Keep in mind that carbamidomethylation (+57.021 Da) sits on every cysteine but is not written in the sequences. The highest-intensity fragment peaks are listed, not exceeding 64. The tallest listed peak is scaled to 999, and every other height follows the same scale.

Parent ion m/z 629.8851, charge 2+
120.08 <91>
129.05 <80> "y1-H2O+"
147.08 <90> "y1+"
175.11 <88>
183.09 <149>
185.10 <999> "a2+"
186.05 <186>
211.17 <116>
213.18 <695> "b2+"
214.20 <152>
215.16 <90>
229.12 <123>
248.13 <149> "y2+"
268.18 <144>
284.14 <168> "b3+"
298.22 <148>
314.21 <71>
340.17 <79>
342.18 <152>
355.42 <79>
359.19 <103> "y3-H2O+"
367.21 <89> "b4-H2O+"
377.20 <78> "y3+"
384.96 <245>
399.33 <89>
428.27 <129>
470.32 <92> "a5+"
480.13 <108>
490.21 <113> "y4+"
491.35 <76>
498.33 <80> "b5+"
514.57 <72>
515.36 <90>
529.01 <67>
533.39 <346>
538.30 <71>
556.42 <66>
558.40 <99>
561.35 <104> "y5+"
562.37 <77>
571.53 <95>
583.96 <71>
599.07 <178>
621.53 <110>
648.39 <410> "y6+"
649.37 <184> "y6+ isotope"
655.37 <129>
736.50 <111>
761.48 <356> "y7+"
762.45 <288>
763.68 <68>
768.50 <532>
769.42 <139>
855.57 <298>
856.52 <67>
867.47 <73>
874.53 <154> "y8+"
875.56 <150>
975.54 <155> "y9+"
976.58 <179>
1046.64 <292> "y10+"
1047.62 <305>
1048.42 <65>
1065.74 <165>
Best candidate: VLATLLSALETK 0.99
Chemical formula: C57H103N13O18
Monoisotopic mass: 1257.7544 Da
Precursor error: +1.0 ppm
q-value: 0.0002
Measured neutral mass: 1257.756 Da

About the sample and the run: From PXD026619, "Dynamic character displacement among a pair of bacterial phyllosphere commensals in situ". The study's record names Rhizobium sp. Leaf68 and Sphingomonas sp. Leaf257. Protease: trypsin. Setup: Orbitrap Fusion, HCD. Fragment m/z values are accurate only to about 0.5.